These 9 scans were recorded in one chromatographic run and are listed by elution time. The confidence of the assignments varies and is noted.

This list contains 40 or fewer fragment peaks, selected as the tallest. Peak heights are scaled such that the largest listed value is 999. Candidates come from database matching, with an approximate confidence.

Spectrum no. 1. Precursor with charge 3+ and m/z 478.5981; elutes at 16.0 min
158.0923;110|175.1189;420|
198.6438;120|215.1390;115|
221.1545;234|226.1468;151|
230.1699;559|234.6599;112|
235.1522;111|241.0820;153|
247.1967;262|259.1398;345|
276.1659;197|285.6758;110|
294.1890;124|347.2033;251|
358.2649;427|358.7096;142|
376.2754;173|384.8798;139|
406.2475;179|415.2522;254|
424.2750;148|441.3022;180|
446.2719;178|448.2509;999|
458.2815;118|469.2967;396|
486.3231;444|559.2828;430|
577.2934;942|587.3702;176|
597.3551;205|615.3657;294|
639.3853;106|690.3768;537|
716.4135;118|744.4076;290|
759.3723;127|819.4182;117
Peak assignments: 175.1189 y1+; 276.1659 y2+; 347.2033 y3+; 448.2509 y4+; 577.2934 y5+; 690.3768 y6+; 819.4182 y7+; 486.3231 b2+; 615.3657 b3+; 744.4076 b4+; 158.0923 y1-NH3+; 259.1398 y2-NH3+; 559.2828 y5-H2O+; 469.2967 b2-NH3+; 234.6599 b2-H2O++; 235.1522 b2-NH3++; 597.3551 b3-H2O+; 587.3702 a3+; 716.4135 a4+; 230.1699 whole tag
Proposed peptide: K(+229.16)QEELETATR [80%] or (+229.16)-KQEELETATR [15%]
Protein: Glycerol-3-phosphate dehydrogenase, mitochondrial (Gpd2, Q64521)
Neutral mass: 1432.772 Da

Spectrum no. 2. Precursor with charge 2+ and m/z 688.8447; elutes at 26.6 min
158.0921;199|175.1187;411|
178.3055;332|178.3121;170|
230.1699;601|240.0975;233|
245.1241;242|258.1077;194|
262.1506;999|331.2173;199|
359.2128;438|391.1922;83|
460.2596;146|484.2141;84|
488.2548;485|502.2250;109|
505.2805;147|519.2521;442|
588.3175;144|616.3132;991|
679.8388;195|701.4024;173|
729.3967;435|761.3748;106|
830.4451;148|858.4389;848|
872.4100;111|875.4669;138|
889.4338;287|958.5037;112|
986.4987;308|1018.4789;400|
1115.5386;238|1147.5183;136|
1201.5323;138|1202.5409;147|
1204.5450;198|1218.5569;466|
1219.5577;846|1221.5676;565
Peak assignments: 175.1187 y1+; 262.1506 y2+; 391.1922 y3+; 519.2521 y4+; 761.3748 y6+; 889.4338 y7+; 1018.4789 y8+; 359.2128 b1+; 488.2548 b2+; 616.3132 b3+; 729.3967 b4+; 858.4389 b5+; 986.4987 b6+; 1115.5386 b7+; 158.0921 y1-NH3+; 245.1241 y2-NH3+; 502.2250 y4-NH3+; 872.4100 y7-NH3+; 331.2173 a1+; 460.2596 a2+; 588.3175 a3+; 701.4024 a4+; 830.4451 a5+; 958.5037 a6+; 679.8388 p-H2O++; 240.0975 internal-EQ-H2O; 258.1077 internal-EQ; 230.1699 whole tag
Proposed peptide: (+229.16)-EEQLEQESR [99%]
Formula: C53[13C]4H94N15[15N]O23
Protein: Myosin-14 (Myh14, Q6URW6)
Neutral mass: 1375.675 Da
Order not fixed by the main ion series: none

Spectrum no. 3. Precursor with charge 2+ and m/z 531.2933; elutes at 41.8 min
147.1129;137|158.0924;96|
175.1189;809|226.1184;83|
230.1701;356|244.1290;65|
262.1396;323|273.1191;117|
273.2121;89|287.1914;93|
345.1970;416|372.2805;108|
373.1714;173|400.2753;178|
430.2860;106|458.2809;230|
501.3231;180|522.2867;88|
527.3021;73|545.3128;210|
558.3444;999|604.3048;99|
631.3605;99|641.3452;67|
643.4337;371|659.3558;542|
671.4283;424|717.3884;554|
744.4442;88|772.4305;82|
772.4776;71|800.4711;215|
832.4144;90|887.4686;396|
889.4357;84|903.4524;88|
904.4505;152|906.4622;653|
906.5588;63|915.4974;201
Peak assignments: 175.1189 y1+; 604.3048 y5+; 717.3884 y6+; 345.1970 b1+; 458.2809 b2+; 545.3128 b3+; 659.3558 b4+; 887.4686 b6+; 158.0924 y1-NH3+; 273.1191 y2-NH3+; 527.3021 b3-H2O+; 641.3452 b4-H2O+; 430.2860 a2+; 631.3605 a4+; 522.2867 p-H2O++; 230.1701 whole tag
Proposed peptide: (+229.16)-DISNLDR [50%] or (+229.16)-DISNIDR [50%]
Neutral mass: 1060.572 Da

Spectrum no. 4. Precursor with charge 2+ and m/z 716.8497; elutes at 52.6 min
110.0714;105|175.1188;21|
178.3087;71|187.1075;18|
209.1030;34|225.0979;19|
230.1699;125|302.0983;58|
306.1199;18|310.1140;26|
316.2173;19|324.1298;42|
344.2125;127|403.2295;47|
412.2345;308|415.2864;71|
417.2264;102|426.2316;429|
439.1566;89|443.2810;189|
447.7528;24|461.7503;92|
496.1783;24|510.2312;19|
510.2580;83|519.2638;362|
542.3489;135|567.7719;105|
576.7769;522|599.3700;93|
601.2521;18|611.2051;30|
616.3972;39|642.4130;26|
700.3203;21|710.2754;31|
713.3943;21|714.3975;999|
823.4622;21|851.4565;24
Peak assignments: 344.2125 b1+; 443.2810 b2+; 542.3489 b3+; 599.3700 b4+; 714.3975 b5+; 851.4565 b6+; 426.2316 b6++; 461.7503 b7++; 519.2638 b8++; 576.7769 b9++; 417.2264 b6-H2O++; 510.2580 b8-H2O++; 567.7719 b9-H2O++; 316.2173 a1+; 415.2864 a2+; 823.4622 a6+; 209.1030 internal-HA; 302.0983 internal-ADD; 310.1140 internal-GDH; 324.1298 internal-DHA; 439.1566 internal-DHAD; 110.0714 Imm-H; 230.1699 whole tag
Proposed peptide: (+229.16)-NVVGDHADDVY [99%]
Formula: C59[13C]4H94N15[15N]O22
Protein: Carboxylesterase 1F (Ces1f, Q91WU0)
Neutral mass: 1431.685 Da
Order not fixed by the main ion series: V10-Y11

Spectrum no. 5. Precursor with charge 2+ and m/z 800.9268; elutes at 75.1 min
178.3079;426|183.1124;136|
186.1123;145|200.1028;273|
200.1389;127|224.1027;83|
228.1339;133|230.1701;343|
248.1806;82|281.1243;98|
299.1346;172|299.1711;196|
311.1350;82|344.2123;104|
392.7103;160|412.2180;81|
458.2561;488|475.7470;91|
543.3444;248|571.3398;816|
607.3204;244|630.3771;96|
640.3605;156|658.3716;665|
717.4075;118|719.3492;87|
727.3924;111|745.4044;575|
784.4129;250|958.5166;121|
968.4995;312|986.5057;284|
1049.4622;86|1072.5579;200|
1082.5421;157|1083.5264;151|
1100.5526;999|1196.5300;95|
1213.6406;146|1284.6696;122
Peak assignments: 344.2123 b1+; 458.2561 b2+; 571.3398 b3+; 658.3716 b4+; 745.4044 b5+; 986.5057 b8+; 1100.5526 b9+; 1213.6406 b10+; 1284.6696 b11+; 299.1711 y3-H2O+; 640.3605 b4-H2O+; 727.3924 b5-H2O+; 784.4129 b6-H2O+; 968.4995 b8-H2O+; 1082.5421 b9-H2O+; 1083.5264 b9-NH3+; 543.3444 a3+; 630.3771 a4+; 717.4075 a5+; 958.5166 a8+; 1072.5579 a9+; 200.1028 internal-AQ; 200.1389 internal-NL-CO; 228.1339 internal-NL; 281.1243 internal-PSN-H2O; 299.1346 internal-PSN; 412.2180 internal-PSNI; 230.1701 whole tag
Proposed peptide: (+229.16)-NNLSSGPSNIAQVA [99%]
Formula: C64[13C]4H114N19[15N]O24
Protein: Chloride channel accessory 4B (Clca4b, Q3UW98)
Neutral mass: 1599.839 Da
Order not fixed by the main ion series: G6-S8, Q12-A14

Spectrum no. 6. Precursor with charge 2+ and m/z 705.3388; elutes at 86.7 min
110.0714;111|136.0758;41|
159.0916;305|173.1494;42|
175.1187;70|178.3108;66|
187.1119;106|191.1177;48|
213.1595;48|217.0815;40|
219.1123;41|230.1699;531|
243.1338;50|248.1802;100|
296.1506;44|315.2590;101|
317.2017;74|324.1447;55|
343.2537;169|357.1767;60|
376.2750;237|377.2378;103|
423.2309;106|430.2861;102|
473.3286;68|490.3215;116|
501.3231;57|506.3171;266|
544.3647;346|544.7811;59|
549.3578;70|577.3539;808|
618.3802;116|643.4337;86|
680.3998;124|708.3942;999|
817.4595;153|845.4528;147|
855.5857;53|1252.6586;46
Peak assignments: 343.2537 b1+; 506.3171 b2+; 577.3539 b3+; 708.3942 b4+; 845.4528 b5+; 423.2309 b5++; 544.7811 b7++; 315.2590 a1+; 549.3578 a3+; 680.3998 a4+; 817.4595 a5+; 217.0815 internal-TD; 296.1506 internal-HW-CO; 324.1447 internal-HW; 110.0714 Imm-H; 136.0758 Imm-Y; 159.0916 Imm-W; 230.1699 whole tag
Proposed peptide: (+229.16)-IYAMHWGTDS [98%]
Formula: C61[13C]4H93N14[15N]O18S
Neutral mass: 1408.663 Da
Order not fixed by the main ion series: W6-G7, T8-S10

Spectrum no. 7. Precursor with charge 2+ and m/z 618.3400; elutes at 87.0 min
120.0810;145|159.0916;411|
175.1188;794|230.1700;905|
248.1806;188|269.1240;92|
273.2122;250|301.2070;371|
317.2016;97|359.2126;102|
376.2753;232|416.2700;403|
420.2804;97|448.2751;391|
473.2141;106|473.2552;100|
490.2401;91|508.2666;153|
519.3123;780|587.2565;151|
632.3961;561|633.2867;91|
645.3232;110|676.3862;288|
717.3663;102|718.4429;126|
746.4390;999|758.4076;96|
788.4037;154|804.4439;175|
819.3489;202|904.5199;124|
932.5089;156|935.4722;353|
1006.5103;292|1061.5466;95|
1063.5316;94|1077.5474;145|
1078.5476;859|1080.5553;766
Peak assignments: 175.1188 y1+; 490.2401 y3+; 717.3663 y5+; 788.4037 y6+; 935.4722 y7+; 301.2070 b1+; 448.2751 b2+; 519.3123 b3+; 632.3961 b4+; 746.4390 b5+; 473.2141 y3-NH3+; 587.2565 y4-NH3+; 273.2122 a1+; 420.2804 a2+; 718.4429 a5+; 120.0810 Imm-F; 159.0916 Imm-W; 230.1700 whole tag
Proposed peptide: (+229.16)-AFALNWER [99%]
Formula: C55[13C]4H87N14[15N]O14
Protein: Sulfotransferase 1B1 (Sult1b1, Q9QWG7)
Neutral mass: 1234.665 Da
Order not fixed by the main ion series: W6-E7

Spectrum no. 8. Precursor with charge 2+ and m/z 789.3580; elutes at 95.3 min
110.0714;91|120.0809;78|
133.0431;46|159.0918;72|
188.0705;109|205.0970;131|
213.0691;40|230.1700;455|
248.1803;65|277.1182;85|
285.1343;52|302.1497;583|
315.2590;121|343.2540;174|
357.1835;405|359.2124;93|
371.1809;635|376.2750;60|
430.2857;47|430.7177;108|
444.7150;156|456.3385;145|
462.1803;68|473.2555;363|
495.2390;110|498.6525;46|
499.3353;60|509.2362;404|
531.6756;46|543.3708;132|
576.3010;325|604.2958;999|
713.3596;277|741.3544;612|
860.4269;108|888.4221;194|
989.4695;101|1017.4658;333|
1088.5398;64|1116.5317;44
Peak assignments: 205.0970 y1+; 302.1497 y2+; 462.1803 y3+; 359.2124 b1+; 473.2555 b2+; 604.2958 b3+; 741.3544 b4+; 888.4221 b5+; 444.7150 b5++; 1017.4658 b6+; 509.2362 b6++; 1116.5317 b7+; 576.3010 a3+; 713.3596 a4+; 860.4269 a5+; 989.4695 a6+; 1088.5398 a7+; 277.1182 internal-FE; 285.1343 internal-HF; 110.0714 Imm-H; 120.0809 Imm-F; 133.0431 Imm-C(cam); 159.0918 Imm-W; 230.1700 whole tag
Proposed peptide: (+229.16)-ENMHFEVC(+57.02)PW [99%]
Formula: C68[13C]4H101N16[15N]O19S2
Protein: Adenosine deaminase (Ada, P03958)
Neutral mass: 1576.701 Da
Order not fixed by the main ion series: none

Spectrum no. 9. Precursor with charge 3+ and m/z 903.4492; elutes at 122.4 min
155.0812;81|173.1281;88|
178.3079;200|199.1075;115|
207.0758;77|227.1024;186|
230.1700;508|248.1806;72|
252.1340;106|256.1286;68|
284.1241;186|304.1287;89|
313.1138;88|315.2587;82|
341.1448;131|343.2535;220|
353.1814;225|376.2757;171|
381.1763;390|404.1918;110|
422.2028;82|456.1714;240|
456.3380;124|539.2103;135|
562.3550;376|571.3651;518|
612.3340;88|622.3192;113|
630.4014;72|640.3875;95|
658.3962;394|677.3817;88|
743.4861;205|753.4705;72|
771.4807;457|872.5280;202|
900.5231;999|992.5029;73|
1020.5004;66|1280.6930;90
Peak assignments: 343.2535 b1+; 456.3380 b2+; 571.3651 b3+; 658.3962 b4+; 771.4807 b5+; 900.5231 b6+; 1280.6930 b10+; 640.3875 b4-H2O+; 753.4705 b5-H2O+; 315.2587 a1+; 630.4014 a4+; 743.4861 a5+; 872.5280 a6+; 252.1340 internal-PPG; 284.1241 internal-PGE; 341.1448 internal-PEN; 381.1763 internal-EPPG; 456.1714 internal-PEND; 230.1700 whole tag
Proposed peptide: (+229.16)-LLDSLEPPGEPGPSTSIPENDTVD [90%]
Formula: C114[13C]4H187N26[15N]O45
Protein: TFG protein (Tfg, Q9Z1A1)
Neutral mass: 2707.326 Da
Order not fixed by the main ion series: P7-E10, P11-D24

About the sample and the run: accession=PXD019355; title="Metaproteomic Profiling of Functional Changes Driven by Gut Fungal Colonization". Sample origin: Mus musculus. Jejunal tissue lysed by bead-beating, trypsin digested, TMT 6-plex labelled, C18 nanoLC 120 min gradient, Orbitrap Fusion Lumos with MS2 and MS3 (SPS) acquisition. Conditions of this sample: material: jejunal tissue. Digest: trypsin. Peptides were fragmented with HCD and the spectra were recorded on Orbitrap Fusion Lumos.